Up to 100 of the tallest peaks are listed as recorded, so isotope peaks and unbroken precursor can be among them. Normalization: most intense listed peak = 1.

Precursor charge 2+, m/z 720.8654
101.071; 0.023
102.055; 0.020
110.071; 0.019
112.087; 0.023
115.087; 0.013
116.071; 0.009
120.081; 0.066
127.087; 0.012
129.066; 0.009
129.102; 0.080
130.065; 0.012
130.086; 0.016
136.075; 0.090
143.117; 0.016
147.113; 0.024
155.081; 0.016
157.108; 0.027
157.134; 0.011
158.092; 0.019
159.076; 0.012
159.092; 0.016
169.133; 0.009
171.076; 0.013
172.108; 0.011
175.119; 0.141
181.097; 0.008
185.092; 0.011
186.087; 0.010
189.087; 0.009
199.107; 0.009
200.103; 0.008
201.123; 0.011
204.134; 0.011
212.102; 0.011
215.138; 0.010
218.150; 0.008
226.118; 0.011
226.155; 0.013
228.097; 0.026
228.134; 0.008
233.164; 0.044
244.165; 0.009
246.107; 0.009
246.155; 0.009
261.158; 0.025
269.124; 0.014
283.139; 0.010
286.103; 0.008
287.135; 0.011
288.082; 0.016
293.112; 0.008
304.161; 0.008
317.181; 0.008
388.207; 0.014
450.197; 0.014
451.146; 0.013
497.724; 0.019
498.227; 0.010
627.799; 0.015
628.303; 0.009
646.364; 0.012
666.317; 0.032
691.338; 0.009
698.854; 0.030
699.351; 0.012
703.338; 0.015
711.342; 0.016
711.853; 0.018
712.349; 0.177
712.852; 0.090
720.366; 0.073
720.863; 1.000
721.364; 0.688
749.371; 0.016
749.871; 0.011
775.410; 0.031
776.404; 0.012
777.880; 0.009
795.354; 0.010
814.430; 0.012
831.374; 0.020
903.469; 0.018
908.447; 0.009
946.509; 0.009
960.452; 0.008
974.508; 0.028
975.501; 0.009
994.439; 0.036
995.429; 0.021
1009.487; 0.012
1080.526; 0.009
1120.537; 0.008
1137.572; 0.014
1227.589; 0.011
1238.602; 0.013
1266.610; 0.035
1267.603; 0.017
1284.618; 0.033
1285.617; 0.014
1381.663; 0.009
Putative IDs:
1) RGFATLEQAYER | 99%
PTMs: none | Formula: C63H97N19O20 | Monoisotopic mass: 1439.7157 Da | Intensity explained: 74% | Backbone bonds with an ion: 11 of 11 | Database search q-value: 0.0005 | Protein's organism: Phaeodactylum tricornutum | Observed mass: 1439.716 Da
Fragment annotation:
175.119	y(1) +R
304.161	y(2) +E
666.317	y(5) +QAY
795.354	y(6) +E
908.447	y(7) +L
1009.487	y(8) +T
1080.526	y(9) +A
1227.589	y(10) +F
1284.618	y(11) +G
646.364	b(6)
775.410	b(7) +E
388.207	b(7)(2+)
903.469	b(8) +Q
974.508	b(9) +A
1137.572	b(10) +Y
1266.610	b(11) +E
157.108	y(1)-18
158.092	y(1)-17
287.135	y(2)-17
450.197	y(3)-17
1120.537	b(10)-17
946.509	a(9)
711.853	parent-18(2+)
712.349	parent-17(2+)
720.863	parent(2+)
172.108	internal-QA-28
200.103	internal-QA
215.138	internal-TL
293.112	internal-YE
101.071	imm. Q
102.055	imm. E
112.087	imm. R-17
120.081	imm. F
136.075	imm. Y
712.852	parent-17(2+) M+1
721.364	parent(2+) M+1
1267.603	b(11) M+1
1285.617	y(11) M+1

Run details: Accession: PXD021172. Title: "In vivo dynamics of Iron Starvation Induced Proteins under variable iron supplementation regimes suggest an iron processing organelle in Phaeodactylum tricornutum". Biological source: Phaeodactylum tricornutum. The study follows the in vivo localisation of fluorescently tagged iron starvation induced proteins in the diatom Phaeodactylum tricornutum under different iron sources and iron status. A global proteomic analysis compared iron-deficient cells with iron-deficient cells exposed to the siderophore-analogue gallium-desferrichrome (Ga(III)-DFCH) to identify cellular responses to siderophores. Recorded for this sample: material: cells. Proteolysis was carried out with trypsin. Recorded on Q Exactive Plus.